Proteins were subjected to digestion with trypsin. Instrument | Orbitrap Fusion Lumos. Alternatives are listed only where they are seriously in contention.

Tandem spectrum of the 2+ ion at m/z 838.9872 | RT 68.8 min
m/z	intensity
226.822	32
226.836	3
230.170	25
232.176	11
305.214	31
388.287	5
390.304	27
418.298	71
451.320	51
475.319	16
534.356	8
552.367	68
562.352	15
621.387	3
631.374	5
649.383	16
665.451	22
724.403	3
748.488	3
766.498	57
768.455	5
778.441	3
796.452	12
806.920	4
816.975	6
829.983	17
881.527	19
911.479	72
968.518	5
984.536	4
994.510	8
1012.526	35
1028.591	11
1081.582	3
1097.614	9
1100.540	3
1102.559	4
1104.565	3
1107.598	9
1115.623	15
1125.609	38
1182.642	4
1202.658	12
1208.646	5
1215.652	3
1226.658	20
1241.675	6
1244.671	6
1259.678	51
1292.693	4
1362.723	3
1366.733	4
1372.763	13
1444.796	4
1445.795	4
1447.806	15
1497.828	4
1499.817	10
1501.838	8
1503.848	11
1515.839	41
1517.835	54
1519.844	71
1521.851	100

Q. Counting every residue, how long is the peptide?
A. 10 residues long.

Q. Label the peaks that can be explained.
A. 305.214: intact tag | 390.304: a1 | 418.298: b1 | 451.320: y1 | 475.319: b2 | 534.356: a3 | 552.367: y2 | 562.352: b3 | 621.387: a4 | 631.374: b4-H2O | 649.383: b4 | 665.451: y3 | 748.488: y4-H2O | 766.498: y4 | 768.455: a5 | 778.441: b5-H2O | 796.452: b5 | 829.983: precursor-H2O²⁺ | 881.527: y5 | 911.479: b6 | 984.536: a7 | 994.510: b7-H2O | 1012.526: b7 | 1028.591: y6 | 1097.614: y7-H2O | 1107.598: b8-H2O | 1115.623: y7 | 1125.609: b8 | 1202.658: y8 | 1208.646: b9-H2O | 1226.658: b9 | 1241.675: y9-H2O | 1259.678: y9

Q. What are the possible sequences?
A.
- (+304.21)-IGSSFDTITK(+304.21) (confidence 0.99)

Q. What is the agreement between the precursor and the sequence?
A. The calculated m/z equals 838.9894; accordingly, the error equals -2.6 ppm.